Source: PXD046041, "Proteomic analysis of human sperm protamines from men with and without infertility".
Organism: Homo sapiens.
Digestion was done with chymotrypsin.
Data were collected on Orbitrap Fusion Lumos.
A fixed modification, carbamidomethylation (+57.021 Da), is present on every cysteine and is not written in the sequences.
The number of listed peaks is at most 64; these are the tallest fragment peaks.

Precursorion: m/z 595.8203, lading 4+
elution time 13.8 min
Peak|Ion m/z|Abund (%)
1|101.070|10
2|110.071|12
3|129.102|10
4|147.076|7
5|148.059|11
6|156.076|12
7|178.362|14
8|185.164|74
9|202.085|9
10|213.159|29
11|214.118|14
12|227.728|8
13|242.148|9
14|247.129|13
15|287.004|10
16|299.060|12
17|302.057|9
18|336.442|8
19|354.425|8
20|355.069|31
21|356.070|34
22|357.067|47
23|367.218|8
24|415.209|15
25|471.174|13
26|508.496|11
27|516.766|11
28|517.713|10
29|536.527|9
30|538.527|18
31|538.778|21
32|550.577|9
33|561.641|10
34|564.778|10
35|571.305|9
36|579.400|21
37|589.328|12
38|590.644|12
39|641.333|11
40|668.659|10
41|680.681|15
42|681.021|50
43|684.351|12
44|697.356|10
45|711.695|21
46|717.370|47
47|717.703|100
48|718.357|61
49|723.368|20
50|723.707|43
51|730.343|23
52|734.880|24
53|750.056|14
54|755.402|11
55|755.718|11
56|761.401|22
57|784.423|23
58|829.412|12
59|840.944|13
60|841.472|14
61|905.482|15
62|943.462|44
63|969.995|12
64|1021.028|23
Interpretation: VLQTEELVVNKQQRETKNSH (prob. 90%)
Theoretical neutral mass: 2379.2506 Da
Precursor mass error: +0.6 ppm
Explained intensity: 25%
Protein match: Semenogelin-2 (SEMG2, Q02383)
Protein's organism: Homo sapiens
Neutral mass: 2379.252 Da
Annotation: {"156.08": "y1", "734.88": "y12²⁺", "784.42": "y13²⁺", "840.94": "y14²⁺", "905.48": "y15²⁺", "970.00": "y16²⁺", "680.68": "y17³⁺", "723.37": "y18³⁺", "213.16": "b2", "571.31": "b5", "185.16": "a2", "101.07": "imm. Q", "110.07": "imm. H", "723.71": "y18³⁺+i"}